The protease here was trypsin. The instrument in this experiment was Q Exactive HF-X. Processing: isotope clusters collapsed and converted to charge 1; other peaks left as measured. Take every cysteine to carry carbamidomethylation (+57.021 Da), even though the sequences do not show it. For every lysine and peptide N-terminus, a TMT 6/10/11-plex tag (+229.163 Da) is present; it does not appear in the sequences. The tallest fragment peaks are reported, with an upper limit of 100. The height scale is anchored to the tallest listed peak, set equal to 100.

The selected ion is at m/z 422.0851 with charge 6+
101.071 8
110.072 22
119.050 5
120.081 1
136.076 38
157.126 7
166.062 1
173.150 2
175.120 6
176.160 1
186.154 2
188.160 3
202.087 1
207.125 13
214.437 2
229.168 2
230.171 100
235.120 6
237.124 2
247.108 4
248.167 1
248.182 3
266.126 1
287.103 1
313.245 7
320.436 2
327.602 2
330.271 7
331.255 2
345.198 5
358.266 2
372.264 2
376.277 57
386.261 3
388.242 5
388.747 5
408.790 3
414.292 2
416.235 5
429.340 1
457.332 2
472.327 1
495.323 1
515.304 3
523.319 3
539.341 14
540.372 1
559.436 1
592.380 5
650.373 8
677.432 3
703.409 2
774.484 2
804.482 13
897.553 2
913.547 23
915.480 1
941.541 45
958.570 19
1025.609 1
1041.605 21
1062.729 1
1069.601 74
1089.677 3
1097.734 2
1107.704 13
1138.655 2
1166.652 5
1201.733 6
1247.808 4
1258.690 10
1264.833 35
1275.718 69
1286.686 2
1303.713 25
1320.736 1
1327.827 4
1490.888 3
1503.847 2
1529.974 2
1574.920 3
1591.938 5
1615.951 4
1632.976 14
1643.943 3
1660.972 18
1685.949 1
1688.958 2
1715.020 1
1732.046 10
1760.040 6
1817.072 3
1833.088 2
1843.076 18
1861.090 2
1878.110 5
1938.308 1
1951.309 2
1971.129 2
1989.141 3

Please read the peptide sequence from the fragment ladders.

In neutral form, the 6+ precursor at m/z 422.0851 has a mass of 2526.467 Da.

b-ion series, N-terminus onward, starting at 1.007 (a proton):
b ion 804.482: +803.475 = a gap, left open
b ion 941.541: +137.059 = H
b ion 1069.601: +128.060 = Q
b ion 1166.652: +97.051 = P
b ion 1303.713: +137.061 = H
b ion 1660.972: +357.259 = K(+229.16)
b ion 1760.040: +99.068 = V
b ion 1861.090: +101.050 = T
b ion 1989.141: +128.051 = Q
(MH+ - H2O) less the final b ion: 520.32 = a mass that would fit K(+229.16) + Y

Putting the steps together: [gap 803.475]HQPHKVTQ[gap 520.32]. This is not a full sequence.

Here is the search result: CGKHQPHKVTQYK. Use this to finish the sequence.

[TMT6plex]-C[Carbamidomethyl]GK[TMT6plex] accounts for the 803.475 gap (calc. 803.473).
YK[TMT6plex] accounts for the 520.32 gap (calc. 520.321).
The peptide's calculated mass is 2526.466 Da.

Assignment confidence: confident, 99%
Fragment annotation:
- y1, 376.277
- y2, 539.341
- b3, 804.482
- b4, 941.541
- b5, 1069.601
- b6, 1166.652
- b7, 1303.713
- b8, 1660.972
- b9, 1760.040
- b10, 1861.090
- b11, 1989.141
- y1-H2O, 358.266
- y3-NH3, 650.373
- b7-NH3, 1286.686
- b8-NH3, 1643.943
- b10-H2O, 1843.076
- b11-H2O, 1971.129
- a4, 913.547
- a5, 1041.605
- a6, 1138.655
- a7, 1275.718
- a8, 1632.976
- a9, 1732.046
- a10, 1833.088
- PH-CO internal, 207.125
- PH internal, 235.120
- HQ internal, 266.126
- KV-CO internal, 429.340
- KV internal, 457.332
- KH internal, 495.323
- PHK internal, 592.380
- imm Q, 101.071
- imm H, 110.072
- imm Y, 136.076
- cleaved tag, 230.171